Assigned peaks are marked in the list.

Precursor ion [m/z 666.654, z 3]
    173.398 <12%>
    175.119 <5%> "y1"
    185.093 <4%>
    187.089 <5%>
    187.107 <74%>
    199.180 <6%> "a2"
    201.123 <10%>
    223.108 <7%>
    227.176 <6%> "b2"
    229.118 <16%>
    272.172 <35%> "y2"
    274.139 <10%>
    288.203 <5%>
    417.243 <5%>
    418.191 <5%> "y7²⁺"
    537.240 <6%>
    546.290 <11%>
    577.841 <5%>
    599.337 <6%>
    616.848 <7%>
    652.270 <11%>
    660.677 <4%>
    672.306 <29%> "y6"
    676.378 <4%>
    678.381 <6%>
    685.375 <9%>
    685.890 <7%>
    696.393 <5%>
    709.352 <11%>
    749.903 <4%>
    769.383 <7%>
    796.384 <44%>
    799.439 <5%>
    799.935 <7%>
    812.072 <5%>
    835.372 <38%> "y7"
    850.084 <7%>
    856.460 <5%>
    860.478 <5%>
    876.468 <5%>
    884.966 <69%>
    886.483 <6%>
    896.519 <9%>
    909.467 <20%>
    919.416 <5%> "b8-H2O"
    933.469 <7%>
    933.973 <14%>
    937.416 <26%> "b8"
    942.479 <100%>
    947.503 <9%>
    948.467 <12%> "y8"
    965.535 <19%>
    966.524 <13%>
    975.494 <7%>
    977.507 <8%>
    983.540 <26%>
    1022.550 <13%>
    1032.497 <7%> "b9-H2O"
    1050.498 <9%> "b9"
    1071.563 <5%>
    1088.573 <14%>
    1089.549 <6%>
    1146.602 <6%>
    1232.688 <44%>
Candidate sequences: {"LITEDSYDLLYGNNDPR": "90%"}
Intensity explained: 20%
Bonds covered: 7 of 16
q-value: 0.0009
Neutral mass: 1996.940 Da

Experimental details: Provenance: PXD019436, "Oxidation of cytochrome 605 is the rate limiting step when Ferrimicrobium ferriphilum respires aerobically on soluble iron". This sample is of Ferrimicrobium acidiphilum DSM 19497 origin. Cells lysed in 1% SDS with sonication, reduced with TCEP, alkylated with iodoacetamide, chloroform-methanol precipitated, trypsin digested, SepPak cleaned, basic reverse phase fractionated into 12 fractions; nano C18 LC on Orbitrap Fusion, DDA HCD. The sample: run type: fraction series; strain: DSM 19497; material: cells; fraction: basic reverse phase fraction 09. Proteins were proteolysed with trypsin. How were the spectra acquired? On Orbitrap Fusion, using HCD.